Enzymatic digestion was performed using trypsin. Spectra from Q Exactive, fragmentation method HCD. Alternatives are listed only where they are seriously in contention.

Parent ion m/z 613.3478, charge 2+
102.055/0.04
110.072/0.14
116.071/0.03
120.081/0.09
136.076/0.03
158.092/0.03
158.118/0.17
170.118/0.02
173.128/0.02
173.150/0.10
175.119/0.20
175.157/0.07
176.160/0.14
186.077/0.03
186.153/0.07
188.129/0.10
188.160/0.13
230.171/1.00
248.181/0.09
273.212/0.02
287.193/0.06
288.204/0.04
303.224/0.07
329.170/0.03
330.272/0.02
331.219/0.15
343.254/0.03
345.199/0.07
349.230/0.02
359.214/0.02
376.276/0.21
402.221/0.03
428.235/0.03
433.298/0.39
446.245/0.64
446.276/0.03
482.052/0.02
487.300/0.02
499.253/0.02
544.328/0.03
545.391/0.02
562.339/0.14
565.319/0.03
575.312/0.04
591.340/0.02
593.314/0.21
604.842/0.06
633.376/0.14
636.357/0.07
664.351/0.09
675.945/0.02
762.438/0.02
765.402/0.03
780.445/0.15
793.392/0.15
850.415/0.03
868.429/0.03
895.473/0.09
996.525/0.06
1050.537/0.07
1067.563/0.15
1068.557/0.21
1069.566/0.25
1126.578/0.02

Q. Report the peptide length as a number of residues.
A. Peptide length = 7 residues.

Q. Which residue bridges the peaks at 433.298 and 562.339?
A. The gap is 129.041, which matches glutamate (E), residue mass 129.043.

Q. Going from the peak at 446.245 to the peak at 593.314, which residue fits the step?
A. The separation is 147.069, consistent with phenylalanine (F) at residue mass 147.068.

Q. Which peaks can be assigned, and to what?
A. 376.276 = y1 | 433.298 = y2 | 562.339 = y3 | 633.376 = y4 | 780.445 = y5 | 895.473 = y6 | 331.219 = b1 | 446.245 = b2 | 593.314 = b3 | 664.351 = b4 | 793.392 = b5 | 850.415 = b6 | 544.328 = y3-18 | 762.438 = y5-18 | 428.235 = b2-18 | 303.224 = a1 | 565.319 = a3 | 636.357 = a4 | 765.402 = a5 | 102.055 = E immonium | 120.081 = F immonium | 230.171 = intact tag

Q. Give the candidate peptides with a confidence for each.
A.
1) [TMT6plex]-TDFAEGK[TMT6plex] (99%)

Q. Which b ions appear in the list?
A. b1, b2, b3, b4, b5 and b6.

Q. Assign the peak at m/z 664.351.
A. mz=664.351; ion=b4; description=the first 4 residues (TDFA), charge 1+